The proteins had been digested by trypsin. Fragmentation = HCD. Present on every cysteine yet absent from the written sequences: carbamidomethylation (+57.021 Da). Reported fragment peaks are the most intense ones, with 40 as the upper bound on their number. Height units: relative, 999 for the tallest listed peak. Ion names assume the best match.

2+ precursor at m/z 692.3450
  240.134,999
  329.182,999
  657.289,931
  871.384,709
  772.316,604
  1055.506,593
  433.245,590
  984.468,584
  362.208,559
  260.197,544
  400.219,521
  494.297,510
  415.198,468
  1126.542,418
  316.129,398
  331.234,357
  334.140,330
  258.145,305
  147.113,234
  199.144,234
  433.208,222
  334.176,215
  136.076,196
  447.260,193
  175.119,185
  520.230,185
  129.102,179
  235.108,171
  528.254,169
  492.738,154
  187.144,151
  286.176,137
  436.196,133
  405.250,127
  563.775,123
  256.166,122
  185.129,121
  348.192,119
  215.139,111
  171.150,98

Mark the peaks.
  175.119 y1
  520.230 y4
  657.289 y5
  772.316 y6
  871.384 y7
  436.196 y7++
  984.468 y8
  492.738 y8++
  1055.506 y9
  528.254 y9++
  1126.542 y10
  563.775 y10++
  258.145 b2
  329.182 b3
  400.219 b4
  240.134 b2-H2O
  185.129 internal LA
  256.166 internal LAA

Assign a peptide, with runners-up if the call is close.
(+43.01)-TLAALVDHCQGR
Confidence: 99%

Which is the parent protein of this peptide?
Gamma-tubulin complex component 3 (TUBGCP3, Q96CW5), residues 380 to 391.

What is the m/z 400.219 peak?
Peak at m/z 400.219, assigned b4: the first 4 residues (TLAA), charge 1+.

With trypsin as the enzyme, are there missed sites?
Missed cleavages: none.